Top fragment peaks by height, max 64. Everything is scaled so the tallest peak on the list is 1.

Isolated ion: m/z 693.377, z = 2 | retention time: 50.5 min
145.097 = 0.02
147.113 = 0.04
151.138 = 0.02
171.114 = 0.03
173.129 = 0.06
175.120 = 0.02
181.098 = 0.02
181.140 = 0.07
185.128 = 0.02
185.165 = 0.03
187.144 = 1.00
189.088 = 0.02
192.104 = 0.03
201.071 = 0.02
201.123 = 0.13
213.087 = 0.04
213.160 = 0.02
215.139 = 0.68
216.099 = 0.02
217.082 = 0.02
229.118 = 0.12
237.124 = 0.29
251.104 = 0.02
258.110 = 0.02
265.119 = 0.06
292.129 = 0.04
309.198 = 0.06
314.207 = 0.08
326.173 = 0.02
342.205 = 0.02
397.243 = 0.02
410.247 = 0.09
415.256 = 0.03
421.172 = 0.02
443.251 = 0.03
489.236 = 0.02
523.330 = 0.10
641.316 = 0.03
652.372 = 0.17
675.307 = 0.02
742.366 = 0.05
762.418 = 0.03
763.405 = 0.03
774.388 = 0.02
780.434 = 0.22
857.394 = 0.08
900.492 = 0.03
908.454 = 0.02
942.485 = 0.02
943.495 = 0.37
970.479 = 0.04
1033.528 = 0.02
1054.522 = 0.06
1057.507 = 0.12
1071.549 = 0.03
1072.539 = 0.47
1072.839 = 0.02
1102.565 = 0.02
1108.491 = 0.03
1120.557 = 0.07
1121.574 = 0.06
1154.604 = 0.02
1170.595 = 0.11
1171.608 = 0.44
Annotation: y1 at 181.140, y3 at 309.198, y4 at 410.247, y5 at 523.330, y6 at 652.372, y7 at 780.434, y8 at 943.495, y9 at 1072.539, y10 at 1171.608, b2 at 215.139, b3 at 314.207, b4 at 443.251, y7-H2O at 762.418, y7-NH3 at 763.405, y9-H2O at 1054.522, a2 at 187.144, a4 at 415.256, internal LV-CO at 185.165, internal VE-CO at 201.123, internal LV at 213.160, internal VE at 229.118, internal QE at 258.110, internal YQ at 292.129, internal LVE at 342.205, internal EYQ at 421.172
Sequences that fit:
1. TLVEYQELTGAR(+6.02) (0.99)
Mods: a heavy SILAC label on R12
Elemental formula: C54[13C]6H98N16O21
Calculated mass: 1384.7294 Da
Share of listed intensity explained: 73%
Measured neutral mass: 1384.739 Da

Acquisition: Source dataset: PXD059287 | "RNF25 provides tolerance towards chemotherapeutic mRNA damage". The sample analysed here came from Homo sapiens. The sample: strain: HAP1; material: cells; dose: 5 µM; time: 4 hours; extract: diGly (ubiquitin remnant) peptide enrichment. Protein digestion was performed with trypsin. Spectra were recorded on Q Exactive Plus using HCD fragmentation.